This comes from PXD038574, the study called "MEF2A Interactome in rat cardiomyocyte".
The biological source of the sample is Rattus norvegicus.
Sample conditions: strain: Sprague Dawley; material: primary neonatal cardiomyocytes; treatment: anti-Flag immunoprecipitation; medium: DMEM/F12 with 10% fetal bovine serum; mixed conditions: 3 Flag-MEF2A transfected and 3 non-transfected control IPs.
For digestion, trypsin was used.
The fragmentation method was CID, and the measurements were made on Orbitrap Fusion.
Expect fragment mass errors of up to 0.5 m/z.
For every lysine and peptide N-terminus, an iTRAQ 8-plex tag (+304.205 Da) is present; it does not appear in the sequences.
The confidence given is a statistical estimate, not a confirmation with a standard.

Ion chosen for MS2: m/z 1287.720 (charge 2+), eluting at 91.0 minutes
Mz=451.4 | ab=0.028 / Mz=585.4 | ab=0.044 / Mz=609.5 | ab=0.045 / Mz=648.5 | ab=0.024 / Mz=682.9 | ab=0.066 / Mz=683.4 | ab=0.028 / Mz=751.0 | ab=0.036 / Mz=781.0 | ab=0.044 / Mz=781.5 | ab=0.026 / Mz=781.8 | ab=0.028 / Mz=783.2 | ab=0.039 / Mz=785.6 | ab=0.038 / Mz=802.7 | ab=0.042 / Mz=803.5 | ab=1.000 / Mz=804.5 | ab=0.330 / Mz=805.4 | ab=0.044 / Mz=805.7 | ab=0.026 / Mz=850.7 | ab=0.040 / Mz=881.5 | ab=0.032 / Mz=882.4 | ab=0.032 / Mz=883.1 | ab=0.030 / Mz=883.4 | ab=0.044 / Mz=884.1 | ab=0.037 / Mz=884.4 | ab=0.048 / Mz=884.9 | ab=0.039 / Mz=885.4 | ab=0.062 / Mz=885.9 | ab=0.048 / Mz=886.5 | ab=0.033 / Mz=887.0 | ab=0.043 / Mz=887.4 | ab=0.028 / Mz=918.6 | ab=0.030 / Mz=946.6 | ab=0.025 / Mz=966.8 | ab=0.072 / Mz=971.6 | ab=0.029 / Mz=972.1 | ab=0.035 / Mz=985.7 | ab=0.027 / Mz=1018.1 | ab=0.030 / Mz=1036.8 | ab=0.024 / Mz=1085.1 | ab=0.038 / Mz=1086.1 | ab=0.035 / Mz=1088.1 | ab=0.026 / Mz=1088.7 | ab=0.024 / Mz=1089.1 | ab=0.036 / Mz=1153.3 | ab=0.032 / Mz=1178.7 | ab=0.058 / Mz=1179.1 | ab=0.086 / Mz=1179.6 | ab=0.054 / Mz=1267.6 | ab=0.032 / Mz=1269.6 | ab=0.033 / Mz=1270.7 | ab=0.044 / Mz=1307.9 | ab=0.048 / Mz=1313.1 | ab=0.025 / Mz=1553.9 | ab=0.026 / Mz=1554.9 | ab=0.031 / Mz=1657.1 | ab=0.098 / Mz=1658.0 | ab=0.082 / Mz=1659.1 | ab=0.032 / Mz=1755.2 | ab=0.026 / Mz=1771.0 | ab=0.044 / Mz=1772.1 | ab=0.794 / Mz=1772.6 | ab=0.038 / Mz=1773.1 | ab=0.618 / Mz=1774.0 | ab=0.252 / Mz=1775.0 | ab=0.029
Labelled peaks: 803.5 [y5], 1772.1 [b11], 804.5 [y5 isotope], 1657.1 [b10], 1658.0 [b10 isotope], 1307.9 [b7], 609.5 [y3], 850.7 [b2], 785.6 [y5-H2O], 918.6 [y6], 451.4 [y1], 1036.8 [b4]
Peptide candidates:
1. LKGEATVSFDDPPSAK (confidence 99%)
Modified residues: only the fixed ones | Elemental formula: C94[13C]21H188N27[15N]3O35 | Bond coverage: 7 of 15 | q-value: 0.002 | Residues whose order the peaks leave open: L1-K2, G3-E4, A5-V7, S8-D10, S14-A15